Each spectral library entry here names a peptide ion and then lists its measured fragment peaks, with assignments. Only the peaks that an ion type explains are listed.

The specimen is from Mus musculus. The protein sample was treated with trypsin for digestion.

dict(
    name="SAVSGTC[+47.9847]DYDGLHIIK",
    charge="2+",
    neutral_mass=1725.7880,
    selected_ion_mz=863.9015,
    peakList=[(129.102, 33, "y1-H2O"), (130.086, 34, "y1-NH3"), (131.081, 31, "a2"), (136.076, 50, "imm. Y"), (147.113, 67, "y1"), (159.076, 85, "b2"), (187.107, 18, "int. VS"), (240.134, 11, "b3-H2O"), (251.150, 22, "int. LH"), (258.145, 49, "b3"), (260.197, 31, "y2"), (279.098, 18, "int. DY"), (308.171, 24, "int. GLH"), (327.166, 14, "b4-H2O"), (345.176, 19, "b4"), (373.280, 24, "y3"), (421.257, 23, "int. GLHI"), (423.199, 16, "int. DGLH"), (503.245, 12, "b6"), (510.340, 74, "y4"), (537.284, 14, "y9 2+"), (623.423, 12, "y5"), (680.443, 100, "y6"), (795.470, 77, "y7"), (958.533, 97, "y8"), (1073.559, 54, "y9"), (1224.564, 29, "y10"), (1382.630, 24, "y12"), (1469.646, 40, "y13")]
)
Confidence: 90%

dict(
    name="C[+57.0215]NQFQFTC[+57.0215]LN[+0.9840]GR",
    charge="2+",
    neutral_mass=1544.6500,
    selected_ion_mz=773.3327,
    peakList=[(101.071, 19, "imm. Q"), (120.081, 26, "imm. F"), (133.043, 30, "a1"), (158.092, 7, "y1-NH3"), (175.119, 39, "y1"), (232.140, 100, "y2"), (258.055, 14, "b2-NH3"), (275.081, 39, "b2"), (347.167, 38, "y3"), (386.112, 24, "b3-NH3"), (403.139, 44, "b3"), (460.250, 10, "y4"), (533.184, 10, "b4-NH3"), (550.206, 13, "b4"), (721.329, 39, "y6"), (868.397, 55, "y7"), (979.429, 16, "y8-NH3"), (996.457, 39, "y8"), (1143.525, 48, "y9"), (1271.585, 14, "y10")]
)
Confidence: 99%

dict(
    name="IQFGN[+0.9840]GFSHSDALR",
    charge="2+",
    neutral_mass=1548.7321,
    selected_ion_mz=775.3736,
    peakList=[(101.072, 8, "imm. Q"), (110.072, 13, "imm. H"), (120.081, 20, "imm. F"), (175.119, 29, "y1"), (214.155, 5, "a2"), (225.123, 27, "b2-NH3"), (242.150, 88, "b2"), (248.140, 5, "int. QF-CO"), (276.135, 4, "int. QF"), (288.203, 5, "y2"), (359.240, 35, "y3"), (389.216, 9, "b3"), (393.194, 7, "y7 2+"), (474.266, 4, "y4"), (495.244, 20, "y9 2+"), (543.751, 4, "y10-H2O 2+"), (552.756, 23, "y10 2+"), (561.300, 21, "y5"), (581.267, 22, "y11 2+"), (645.795, 6, "y12-H2O 2+"), (654.802, 48, "y12 2+"), (698.356, 21, "y6"), (709.826, 22, "y13-H2O 2+"), (710.320, 42, "y13-NH3 2+"), (718.834, 8, "y13 2+"), (766.369, 9, "precursor-H2O 2+"), (785.392, 27, "y7"), (932.460, 13, "y8"), (989.478, 58, "y9"), (1086.502, 4, "y10-H2O"), (1087.485, 5, "y10-NH3"), (1104.507, 34, "y10"), (1161.527, 59, "y11"), (1290.595, 8, "y12-H2O"), (1308.597, 100, "y12")]
)
Confidence: 99%